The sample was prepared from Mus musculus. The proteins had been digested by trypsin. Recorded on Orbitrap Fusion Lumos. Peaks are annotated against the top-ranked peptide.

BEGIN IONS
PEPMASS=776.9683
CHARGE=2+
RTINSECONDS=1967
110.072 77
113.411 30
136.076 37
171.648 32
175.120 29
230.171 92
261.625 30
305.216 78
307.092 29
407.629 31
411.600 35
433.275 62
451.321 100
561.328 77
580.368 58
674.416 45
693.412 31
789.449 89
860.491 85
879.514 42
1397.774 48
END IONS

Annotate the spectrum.
y1 451.321, y2 580.368, y5 879.514, b1 433.275, b2 561.328, b3 674.416, b4 789.449, b5 860.491, tag ion 305.216

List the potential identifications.
[+304.2071]-QQLDAIEK[+304.2071] [very high]

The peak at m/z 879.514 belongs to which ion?
The ion at m/z 879.514 is y5, corresponding to the last 5 residues (DAIEK), charge 1+.

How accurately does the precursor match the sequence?
We calculate m/z 776.9632, so the error is +6.6 ppm.